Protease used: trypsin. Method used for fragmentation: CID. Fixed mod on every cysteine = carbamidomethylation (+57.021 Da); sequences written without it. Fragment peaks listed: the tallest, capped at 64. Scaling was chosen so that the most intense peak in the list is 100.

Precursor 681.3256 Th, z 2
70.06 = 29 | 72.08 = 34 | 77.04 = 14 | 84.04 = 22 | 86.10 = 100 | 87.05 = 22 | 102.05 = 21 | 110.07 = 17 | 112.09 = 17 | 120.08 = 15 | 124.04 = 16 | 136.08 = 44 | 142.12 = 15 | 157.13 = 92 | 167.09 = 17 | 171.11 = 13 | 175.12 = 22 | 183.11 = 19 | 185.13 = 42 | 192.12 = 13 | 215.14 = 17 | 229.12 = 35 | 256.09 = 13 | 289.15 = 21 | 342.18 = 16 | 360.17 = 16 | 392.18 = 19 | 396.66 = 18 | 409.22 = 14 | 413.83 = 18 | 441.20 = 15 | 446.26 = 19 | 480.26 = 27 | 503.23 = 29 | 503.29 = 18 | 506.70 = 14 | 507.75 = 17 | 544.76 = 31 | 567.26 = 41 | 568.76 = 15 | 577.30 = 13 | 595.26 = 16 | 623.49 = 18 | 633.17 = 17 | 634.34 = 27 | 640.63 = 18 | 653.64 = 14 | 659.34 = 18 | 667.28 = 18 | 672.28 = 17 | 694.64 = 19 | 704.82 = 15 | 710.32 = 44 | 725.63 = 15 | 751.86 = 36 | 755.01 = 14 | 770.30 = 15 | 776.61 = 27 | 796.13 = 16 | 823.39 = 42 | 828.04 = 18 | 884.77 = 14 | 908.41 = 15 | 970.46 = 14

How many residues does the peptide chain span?
The peptide has 11 residues.

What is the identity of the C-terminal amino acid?
Arginine, symbol R.

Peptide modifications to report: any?
No, nothing to report.

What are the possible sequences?
#1 IDYFLDDGTFR - 99%

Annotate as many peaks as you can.
175.12: y1; 480.26: y4; 823.39: y7; 970.46: y8; 567.26: y9²⁺; 229.12: b2; 392.18: b3; 86.10: immonium L/I; 112.09: immonium R-NH3; 136.08: immonium Y